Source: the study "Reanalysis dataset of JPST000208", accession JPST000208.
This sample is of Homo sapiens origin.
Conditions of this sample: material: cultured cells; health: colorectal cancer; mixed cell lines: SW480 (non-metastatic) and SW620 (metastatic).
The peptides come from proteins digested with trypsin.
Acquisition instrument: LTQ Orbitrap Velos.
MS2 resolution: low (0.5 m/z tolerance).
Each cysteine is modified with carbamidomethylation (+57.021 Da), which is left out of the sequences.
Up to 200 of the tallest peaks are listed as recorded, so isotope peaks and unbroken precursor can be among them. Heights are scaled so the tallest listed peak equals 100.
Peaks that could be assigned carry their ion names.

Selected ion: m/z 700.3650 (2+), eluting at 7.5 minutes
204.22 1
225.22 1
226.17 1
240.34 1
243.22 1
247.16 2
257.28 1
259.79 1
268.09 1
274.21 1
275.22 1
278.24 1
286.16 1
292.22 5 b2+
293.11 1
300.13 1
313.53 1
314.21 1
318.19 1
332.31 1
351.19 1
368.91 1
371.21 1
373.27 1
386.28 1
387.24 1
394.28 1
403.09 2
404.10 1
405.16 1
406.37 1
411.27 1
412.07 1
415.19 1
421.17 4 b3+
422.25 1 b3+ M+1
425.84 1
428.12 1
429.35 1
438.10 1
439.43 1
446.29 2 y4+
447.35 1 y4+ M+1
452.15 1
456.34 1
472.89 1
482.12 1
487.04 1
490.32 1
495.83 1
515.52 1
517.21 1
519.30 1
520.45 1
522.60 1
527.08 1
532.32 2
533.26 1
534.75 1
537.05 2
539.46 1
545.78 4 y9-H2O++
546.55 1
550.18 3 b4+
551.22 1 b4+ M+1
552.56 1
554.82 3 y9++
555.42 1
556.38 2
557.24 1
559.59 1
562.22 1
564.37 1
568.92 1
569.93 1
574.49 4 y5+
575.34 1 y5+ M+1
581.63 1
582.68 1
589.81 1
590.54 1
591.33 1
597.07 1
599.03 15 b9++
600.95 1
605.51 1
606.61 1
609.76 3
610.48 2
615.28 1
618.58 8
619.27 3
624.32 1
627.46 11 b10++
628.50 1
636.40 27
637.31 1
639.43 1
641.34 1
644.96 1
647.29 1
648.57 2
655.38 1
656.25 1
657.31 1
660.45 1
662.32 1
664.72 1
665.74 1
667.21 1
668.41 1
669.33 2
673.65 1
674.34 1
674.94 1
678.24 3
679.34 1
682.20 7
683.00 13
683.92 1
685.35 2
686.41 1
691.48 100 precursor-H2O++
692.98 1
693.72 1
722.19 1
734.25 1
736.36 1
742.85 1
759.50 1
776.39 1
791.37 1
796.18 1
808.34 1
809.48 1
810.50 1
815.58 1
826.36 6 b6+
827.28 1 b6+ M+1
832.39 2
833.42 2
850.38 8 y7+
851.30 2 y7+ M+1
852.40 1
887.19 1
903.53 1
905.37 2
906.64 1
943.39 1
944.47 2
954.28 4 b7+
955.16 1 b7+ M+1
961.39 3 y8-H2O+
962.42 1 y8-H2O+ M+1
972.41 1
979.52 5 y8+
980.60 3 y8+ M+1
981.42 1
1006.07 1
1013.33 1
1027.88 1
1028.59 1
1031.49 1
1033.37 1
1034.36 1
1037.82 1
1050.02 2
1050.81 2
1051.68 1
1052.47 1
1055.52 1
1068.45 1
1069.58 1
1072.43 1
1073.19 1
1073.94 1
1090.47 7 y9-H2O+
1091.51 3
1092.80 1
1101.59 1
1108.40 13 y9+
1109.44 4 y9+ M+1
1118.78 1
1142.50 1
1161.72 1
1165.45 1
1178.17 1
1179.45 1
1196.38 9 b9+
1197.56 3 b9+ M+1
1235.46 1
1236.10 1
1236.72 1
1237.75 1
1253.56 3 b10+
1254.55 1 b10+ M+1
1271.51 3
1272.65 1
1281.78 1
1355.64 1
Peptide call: YKEEFEKNKGK
Probability: 99%
Precursor mass error: +0.8 ppm
Cleavages seen: 7 of 10
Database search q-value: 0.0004
Taxon: Homo sapiens
Precursor neutral mass: 1398.715 Da
Residues whose order the peaks leave open: Y1-K2, F5-E6, N8-K9